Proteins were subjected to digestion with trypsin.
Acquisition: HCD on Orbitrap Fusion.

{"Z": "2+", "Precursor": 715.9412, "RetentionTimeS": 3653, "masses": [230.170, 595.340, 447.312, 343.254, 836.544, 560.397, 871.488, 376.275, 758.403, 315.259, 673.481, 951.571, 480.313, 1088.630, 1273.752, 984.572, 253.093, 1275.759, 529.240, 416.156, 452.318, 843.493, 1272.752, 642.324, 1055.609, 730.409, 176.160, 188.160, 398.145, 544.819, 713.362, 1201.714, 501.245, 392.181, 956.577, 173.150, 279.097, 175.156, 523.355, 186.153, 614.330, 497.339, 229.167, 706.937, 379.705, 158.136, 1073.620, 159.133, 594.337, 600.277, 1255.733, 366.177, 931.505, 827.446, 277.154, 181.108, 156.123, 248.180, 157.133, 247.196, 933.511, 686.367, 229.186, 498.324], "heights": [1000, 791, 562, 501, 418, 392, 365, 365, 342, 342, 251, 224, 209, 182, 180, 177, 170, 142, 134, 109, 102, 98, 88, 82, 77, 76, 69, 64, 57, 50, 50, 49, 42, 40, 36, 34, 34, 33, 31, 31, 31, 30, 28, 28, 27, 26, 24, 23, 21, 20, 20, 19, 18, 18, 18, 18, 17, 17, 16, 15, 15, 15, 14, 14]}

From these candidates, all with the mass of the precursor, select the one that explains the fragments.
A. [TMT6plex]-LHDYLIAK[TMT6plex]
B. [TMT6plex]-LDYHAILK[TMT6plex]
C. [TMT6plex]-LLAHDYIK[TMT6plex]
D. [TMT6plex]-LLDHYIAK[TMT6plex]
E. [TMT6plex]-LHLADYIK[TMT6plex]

A. The number of matched b and y ions is 16 for A, 8 for B, 5 for C, 9 for D and 7 for E.

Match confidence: very strong, 99%
Peak assignments: 230.170 [cleaved tag], 253.093 [internal HD], 277.154 [internal YL], 279.097 [internal DY], 315.259 [a1], 343.254 [b1], 376.275 [y1], 379.705 [b4++], 392.181 [internal DYL], 416.156 [internal HDY], 447.312 [y2], 452.318 [a2], 480.313 [b2], 529.240 [internal HDYL], 544.819 [y7++], 560.397 [y3], 595.340 [b3], 673.481 [y4], 706.937 [p-H2O++], 730.409 [a4], 758.403 [b4], 836.544 [y5], 843.493 [a5], 871.488 [b5], 951.571 [y6], 956.577 [a6], 984.572 [b6], 1055.609 [b7], 1088.630 [y7]